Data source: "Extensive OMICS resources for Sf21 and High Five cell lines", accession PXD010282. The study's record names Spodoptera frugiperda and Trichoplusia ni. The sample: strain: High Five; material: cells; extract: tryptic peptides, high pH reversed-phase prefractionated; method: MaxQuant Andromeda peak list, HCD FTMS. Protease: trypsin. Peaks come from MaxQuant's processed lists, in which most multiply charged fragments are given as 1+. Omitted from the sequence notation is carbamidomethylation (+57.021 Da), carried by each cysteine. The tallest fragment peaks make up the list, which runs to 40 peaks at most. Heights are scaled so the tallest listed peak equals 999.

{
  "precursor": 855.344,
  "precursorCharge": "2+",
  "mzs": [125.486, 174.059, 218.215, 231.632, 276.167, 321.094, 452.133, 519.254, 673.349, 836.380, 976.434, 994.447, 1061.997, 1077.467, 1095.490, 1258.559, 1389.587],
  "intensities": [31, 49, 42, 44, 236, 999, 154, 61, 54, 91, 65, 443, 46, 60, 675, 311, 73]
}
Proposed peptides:
  (ac)-MM(ox)MYTGTSTEQDTR | 0.80
  (ac)-M(ox)MMYTGTSTEQDTR | 0.15
Precursor neutral mass: 1708.673 Da
Ions assigned (best match): y2 276.167, y4 519.254, y7 836.380, y9 994.447, y10 1095.490, y11 1258.559, y12 1389.587, b1 174.059, b2 321.094, b3 452.133, y9-H2O 976.434